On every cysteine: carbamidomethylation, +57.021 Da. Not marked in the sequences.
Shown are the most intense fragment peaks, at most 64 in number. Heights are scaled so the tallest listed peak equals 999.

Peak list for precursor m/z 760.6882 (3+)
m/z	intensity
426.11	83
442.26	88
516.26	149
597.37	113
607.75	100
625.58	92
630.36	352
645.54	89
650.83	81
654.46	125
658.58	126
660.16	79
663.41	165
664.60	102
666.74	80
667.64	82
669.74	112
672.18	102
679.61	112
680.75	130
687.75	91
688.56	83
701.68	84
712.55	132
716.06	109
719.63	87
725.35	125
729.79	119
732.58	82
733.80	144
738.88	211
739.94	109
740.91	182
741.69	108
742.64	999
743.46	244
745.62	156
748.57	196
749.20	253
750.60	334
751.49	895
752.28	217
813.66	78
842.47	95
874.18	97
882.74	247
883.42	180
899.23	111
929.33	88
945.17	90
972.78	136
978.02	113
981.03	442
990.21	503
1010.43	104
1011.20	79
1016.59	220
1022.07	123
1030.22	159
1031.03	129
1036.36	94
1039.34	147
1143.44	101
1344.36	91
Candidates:
  TTVPMNADVLTDSGTNM[Oxidation]PSQGK (confidence 0.90)
Modifications: oxidation on M17; Molecular formula: C92H154N26O37S2; Calculated mass: 2279.0410 Da; Share of listed intensity explained: 15%; Backbone bonds with an ion: 5 of 21; From protein: glucan endo-1,3-beta-D-glucosidase (KP509_33G048900, A0A8T2QPE7); Neutral mass: 2279.043 Da; Stretches of unproven order: T1-V3, P4-V9, L10-T11, D12-N16, P18-K22
Marked peaks:
y5	516.26
y6	663.41
b9	929.33
y19-H2O(2+)	981.03
y19(2+)	990.21
y20(2+) or b20(2+)	1039.34
b11	1143.44

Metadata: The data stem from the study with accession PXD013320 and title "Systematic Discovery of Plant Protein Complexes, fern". Organism: Ceratopteris richardii. Recorded for this sample: run type: fraction series; material: frond extract; extract: native extract, size exclusion chromatography. For digestion, trypsin was used. Data were collected on Orbitrap Fusion. MS2 resolution: low (0.5 m/z tolerance).